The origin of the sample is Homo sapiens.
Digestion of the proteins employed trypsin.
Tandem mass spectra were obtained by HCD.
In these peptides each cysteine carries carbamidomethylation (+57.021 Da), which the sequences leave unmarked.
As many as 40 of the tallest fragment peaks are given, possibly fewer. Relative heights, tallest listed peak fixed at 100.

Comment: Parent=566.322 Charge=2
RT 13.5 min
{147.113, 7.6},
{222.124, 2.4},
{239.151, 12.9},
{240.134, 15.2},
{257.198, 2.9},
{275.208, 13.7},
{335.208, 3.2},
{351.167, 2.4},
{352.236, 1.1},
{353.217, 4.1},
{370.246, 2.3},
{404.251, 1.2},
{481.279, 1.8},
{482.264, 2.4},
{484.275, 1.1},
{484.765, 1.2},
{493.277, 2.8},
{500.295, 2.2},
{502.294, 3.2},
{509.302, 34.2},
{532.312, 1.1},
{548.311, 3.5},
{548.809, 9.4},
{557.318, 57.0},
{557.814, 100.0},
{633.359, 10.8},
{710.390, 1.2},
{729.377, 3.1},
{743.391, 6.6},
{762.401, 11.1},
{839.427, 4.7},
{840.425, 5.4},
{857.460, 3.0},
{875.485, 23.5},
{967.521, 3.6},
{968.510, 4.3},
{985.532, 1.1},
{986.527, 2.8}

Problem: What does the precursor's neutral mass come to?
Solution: 1130.629 Da [(m/z − 1.00728) × 2].

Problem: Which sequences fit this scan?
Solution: QKLETQEKK
P(correct): 99%

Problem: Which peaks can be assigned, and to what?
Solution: y1 (147.113), b2-H2O (239.151), b2-NH3 (240.134), y2-H2O (257.198), y2 (275.208), b3-H2O (352.236), b3-NH3 (353.217), b3 (370.246), y3 (404.251), b4-H2O (481.279), b4-NH3 (482.264), y8^2+ (502.294), y4 (532.312), parent-H2O^2+ (557.318), parent-NH3^2+ (557.814), y5 (633.359), b6-H2O (710.390), y6 (762.401), b7-H2O (839.427), y7 (875.485), b8-H2O (967.521), b8-NH3 (968.510), b8 (985.532)

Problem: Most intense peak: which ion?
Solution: The peak at m/z 557.814 is parent-NH3^2+: the whole peptide after loss of ammonia.

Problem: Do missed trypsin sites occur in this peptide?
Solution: 2 missed, following K2 and K8.

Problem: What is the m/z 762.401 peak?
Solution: The peak at m/z 762.401 is the ion y6, which here means the last 6 residues (ETQEKK), charge 1+.